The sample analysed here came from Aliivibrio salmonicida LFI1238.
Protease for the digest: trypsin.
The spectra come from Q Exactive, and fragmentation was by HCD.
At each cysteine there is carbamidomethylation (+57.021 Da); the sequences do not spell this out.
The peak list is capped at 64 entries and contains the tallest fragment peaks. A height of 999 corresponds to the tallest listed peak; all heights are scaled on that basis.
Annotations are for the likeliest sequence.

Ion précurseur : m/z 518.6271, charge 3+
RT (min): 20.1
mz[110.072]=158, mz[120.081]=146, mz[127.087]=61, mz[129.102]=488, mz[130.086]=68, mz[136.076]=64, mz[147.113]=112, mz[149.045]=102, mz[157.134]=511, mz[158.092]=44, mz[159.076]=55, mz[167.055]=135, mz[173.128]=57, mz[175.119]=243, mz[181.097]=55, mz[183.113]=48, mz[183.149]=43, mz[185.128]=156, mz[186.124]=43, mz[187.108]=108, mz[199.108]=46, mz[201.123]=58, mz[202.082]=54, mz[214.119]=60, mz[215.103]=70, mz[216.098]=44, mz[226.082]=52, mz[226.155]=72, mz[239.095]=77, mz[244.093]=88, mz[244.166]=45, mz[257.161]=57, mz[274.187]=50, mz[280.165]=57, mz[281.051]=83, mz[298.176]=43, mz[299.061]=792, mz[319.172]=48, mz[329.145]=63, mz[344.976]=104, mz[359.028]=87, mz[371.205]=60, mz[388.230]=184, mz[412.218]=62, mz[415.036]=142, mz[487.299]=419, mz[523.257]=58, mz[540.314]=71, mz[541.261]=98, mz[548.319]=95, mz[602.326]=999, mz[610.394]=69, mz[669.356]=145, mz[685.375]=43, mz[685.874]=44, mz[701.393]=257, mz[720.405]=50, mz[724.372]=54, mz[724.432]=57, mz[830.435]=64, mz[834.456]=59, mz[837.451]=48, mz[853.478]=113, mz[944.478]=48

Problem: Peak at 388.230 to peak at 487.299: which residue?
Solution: Measured gap 99.069 versus residue mass 99.068: a match to valine (V).

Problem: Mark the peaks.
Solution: 602.326 y5, 157.134 a2, 487.299 y4, 701.393 y6, 175.119 y1, 388.230 y3, 185.128 b2, 853.478 b8, 187.108 internal VD-CO, 541.261 internal PTVNE, 244.093 internal NE, 226.155 internal KP, 215.103 internal VD, 610.394 b6, 830.435 y7, 329.145 internal DVN, 412.218 internal PTVN, 371.205 y3-NH3, 214.119 internal VN, 201.123 internal TV, 173.128 internal TV-CO, 280.165 internal PTV-H2O, 724.432 b7, 257.161 y2-NH3, 181.097 internal PT-H2O, 226.082 internal NE-H2O, 274.187 y2, 183.113 internal TV-H2O, 944.478 y8, 199.108 internal PT, 685.874 y12^2+ 13C, 216.098 internal NE-CO, 158.092 y1-NH3, 298.176 internal PTV, 186.124 internal VN-CO, 685.375 y12^2+

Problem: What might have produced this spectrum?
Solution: AIKPTVNEVDVNVR, confident, 99%

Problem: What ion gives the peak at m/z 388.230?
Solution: The peak at m/z 388.230 belongs to y3, i.e. the last 3 residues (NVR), charge 1+.